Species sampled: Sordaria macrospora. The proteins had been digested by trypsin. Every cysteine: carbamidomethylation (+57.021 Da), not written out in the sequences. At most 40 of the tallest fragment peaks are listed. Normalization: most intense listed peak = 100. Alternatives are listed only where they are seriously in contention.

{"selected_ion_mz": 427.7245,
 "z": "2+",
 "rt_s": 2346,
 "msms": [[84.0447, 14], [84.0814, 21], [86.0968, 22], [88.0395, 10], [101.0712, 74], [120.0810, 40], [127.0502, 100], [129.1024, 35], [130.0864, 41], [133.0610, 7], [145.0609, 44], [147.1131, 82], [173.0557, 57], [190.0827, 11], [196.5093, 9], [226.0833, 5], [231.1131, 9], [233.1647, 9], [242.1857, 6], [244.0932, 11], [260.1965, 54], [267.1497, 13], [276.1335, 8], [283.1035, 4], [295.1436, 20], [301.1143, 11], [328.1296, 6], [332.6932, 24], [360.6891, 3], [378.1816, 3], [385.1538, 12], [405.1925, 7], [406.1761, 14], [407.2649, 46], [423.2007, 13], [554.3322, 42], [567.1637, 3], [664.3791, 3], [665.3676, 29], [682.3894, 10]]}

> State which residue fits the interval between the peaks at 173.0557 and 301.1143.
Gap of 128.0586 observed, consistent with residue mass 128.0586 for glutamine (Q).

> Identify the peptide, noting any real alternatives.
- GDQFFLK [high]

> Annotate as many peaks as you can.
84.0447 (Q-17 immonium), 84.0814 (K-17 immonium), 86.0968 (L/I immonium), 88.0395 (D immonium), 101.0712 (Q immonium), 120.0810 (F immonium), 129.1024 (y1-18), 130.0864 (y1-17), 145.0609 (a2), 147.1131 (y1), 173.0557 (b2), 242.1857 (y2-18), 244.0932 (int(DQ)), 260.1965 (y2), 267.1497 (int(FF-28)), 276.1335 (int(QF)), 283.1035 (b3-18), 295.1436 (int(FF)), 301.1143 (b3), 407.2649 (y3), 423.2007 (int(QFF)), 554.3322 (y4), 665.3676 (y5-17), 682.3894 (y5)

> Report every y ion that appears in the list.
y1, y2, y3, y4 and y5.

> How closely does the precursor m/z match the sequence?
We calculate m/z 427.7240, so the error is +1.2 ppm.

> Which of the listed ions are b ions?
b2 and b3.